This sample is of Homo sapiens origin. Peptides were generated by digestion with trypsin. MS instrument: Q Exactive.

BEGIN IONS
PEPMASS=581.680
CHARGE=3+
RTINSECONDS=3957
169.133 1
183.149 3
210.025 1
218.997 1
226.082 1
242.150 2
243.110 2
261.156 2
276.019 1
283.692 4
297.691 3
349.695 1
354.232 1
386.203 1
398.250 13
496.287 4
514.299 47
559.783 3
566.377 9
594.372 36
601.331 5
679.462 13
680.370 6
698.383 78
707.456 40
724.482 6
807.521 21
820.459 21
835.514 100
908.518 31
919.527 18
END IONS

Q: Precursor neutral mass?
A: 1742.018 Da, i.e. (m/z − 1.00728) × 3.

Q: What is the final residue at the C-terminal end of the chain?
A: Residue: lysine (K).

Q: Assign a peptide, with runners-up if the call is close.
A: RLQPVLQPLPSPGVGGK
Estimated confidence: very high, 99%
Next best: none close

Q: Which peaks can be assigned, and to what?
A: b7+ = 835.514, y8+ = 698.383, y6+ = 514.299, b6+ = 707.456, b5+ = 594.372, y10+ = 908.518, a7+ = 807.521, b3+ = 398.250, a6+ = 679.462, a5+ = 566.377, y8-H2O+ = 680.370, y7+ = 601.331, b5++ = 297.691, y3+ = 261.156, internal LQ = 242.150, b6++ = 354.232, y8++ = 349.695

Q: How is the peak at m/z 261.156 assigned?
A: The peak at m/z 261.156 is assigned to y3+, which represents the last 3 residues (GGK), charge 1+.

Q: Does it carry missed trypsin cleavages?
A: It contains 1, located after R1.

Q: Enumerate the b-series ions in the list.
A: b3, b5, b6 and b7.